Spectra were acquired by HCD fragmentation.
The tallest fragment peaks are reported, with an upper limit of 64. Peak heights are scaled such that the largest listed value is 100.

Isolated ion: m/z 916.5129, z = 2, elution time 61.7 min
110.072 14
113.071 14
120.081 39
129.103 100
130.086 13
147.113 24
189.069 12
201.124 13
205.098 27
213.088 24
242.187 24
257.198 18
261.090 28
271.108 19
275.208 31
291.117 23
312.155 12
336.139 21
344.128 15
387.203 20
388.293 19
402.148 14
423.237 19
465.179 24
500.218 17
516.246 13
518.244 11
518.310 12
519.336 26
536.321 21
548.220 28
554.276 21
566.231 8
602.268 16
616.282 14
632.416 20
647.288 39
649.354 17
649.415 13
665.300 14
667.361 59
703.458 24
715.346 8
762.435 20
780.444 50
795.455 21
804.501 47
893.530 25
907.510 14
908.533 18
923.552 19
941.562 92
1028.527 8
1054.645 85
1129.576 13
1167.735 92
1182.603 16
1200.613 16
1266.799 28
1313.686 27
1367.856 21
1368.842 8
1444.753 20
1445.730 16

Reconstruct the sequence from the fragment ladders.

Charge 2+ and m/z 916.5129 put the neutral mass of the precursor at 1831.011 Da.

y-ion ladder, read starting at the C-terminus, from H2O plus a proton (19.018):
y1 147.113: +128.095 = K
y2 275.208: +128.095 = K
y3 388.293: +113.085 = L/I
y4 519.336: +131.043 = M
y5 632.416: +113.080 = L/I
y6 703.458: +71.042 = A
y7 804.501: +101.043 = T
y8 941.562: +137.061 = H
y9 1054.645: +113.083 = L/I
y10 1167.735: +113.090 = L/I
y11 1266.799: +99.064 = V
y12 1367.856: +101.057 = T
Taking the last y ion from MH+ leaves 464.16 = unidentified residues

b ladder, starting at 1.007 for a proton, read from the N-terminus:
b2 205.098: +204.091 = a gap that may be F + G (this step gives no order)
b3 336.139: +131.041 = M
b4 465.179: +129.040 = E
b5 566.231: +101.052 = T
b6 665.300: +99.069 = V
b(n) 1028.527: +363.227 = unidentified residues
b(n) 1129.576: +101.049 = T
b(n) 1200.613: +71.037 = A
b(n) 1313.686: +113.073 = L/I

These steps get as far as (204.091 Da)METVLLHTALMLKK, leaving the gaps open. I and L are not distinguished.

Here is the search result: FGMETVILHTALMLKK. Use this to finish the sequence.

204.091 = FG (calculated 204.090)
Total: 1831.010 Da calculated, 1831.011 Da from the precursor.

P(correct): 99%
Annotation: 147.113 is y1, 275.208 is y2, 388.293 is y3, 519.336 is y4, 632.416 is y5, 703.458 is y6, 804.501 is y7, 941.562 is y8, 1054.645 is y9, 1167.735 is y10, 1266.799 is y11, 1367.856 is y12, 205.098 is b2, 336.139 is b3, 465.179 is b4, 566.231 is b5, 665.300 is b6, 1028.527 is b9, 1129.576 is b10, 1200.613 is b11, 1313.686 is b12, 1444.753 is b13, 129.103 is y1-18, 130.086 is y1-17, 257.198 is y2-18, 923.552 is y8-18, 548.220 is b5-18, 647.288 is b6-18, 1182.603 is b11-18, 907.510 is parent-18^2, 189.069 is int(GM), 201.124 is int(TV), 242.187 is int(LK), 261.090 is int(ME), 423.237 is int(LHTA), 110.072 is immonium H, 120.081 is immonium F